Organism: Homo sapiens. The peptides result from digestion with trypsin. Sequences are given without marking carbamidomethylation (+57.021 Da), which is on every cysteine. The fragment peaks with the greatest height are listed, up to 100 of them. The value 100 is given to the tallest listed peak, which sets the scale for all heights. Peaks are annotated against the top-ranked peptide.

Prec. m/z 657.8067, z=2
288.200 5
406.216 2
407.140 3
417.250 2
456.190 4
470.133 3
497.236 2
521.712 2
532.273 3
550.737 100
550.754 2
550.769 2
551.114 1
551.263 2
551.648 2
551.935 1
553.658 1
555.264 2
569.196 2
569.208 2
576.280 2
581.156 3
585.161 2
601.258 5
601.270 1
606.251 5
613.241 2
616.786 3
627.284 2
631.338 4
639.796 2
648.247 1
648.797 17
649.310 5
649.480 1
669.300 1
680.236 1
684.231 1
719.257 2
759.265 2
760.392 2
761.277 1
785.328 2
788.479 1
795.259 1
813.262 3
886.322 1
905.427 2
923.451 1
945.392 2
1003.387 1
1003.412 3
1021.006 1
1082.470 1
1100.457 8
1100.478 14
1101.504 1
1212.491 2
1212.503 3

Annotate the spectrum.
288.200	y2
417.250	y3
470.133	int(PY(+79.97)E)
532.273	y4
550.737	y8^2+
569.196	int(PY(+79.97)EV)
601.258	y9^2+
631.338	y5
648.797	parent-H2O^2+
684.231	int(PY(+79.97)EVD)
760.392	y6
1003.412	y7
1082.470	y8-H2O
1100.457	y8

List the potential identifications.
LTPY(+79.97)EVDELR
Certainty: 0.99

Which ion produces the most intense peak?
The ion at m/z 550.737 is y8^2+, corresponding to the last 8 residues (PYEVDELR), charge 2+.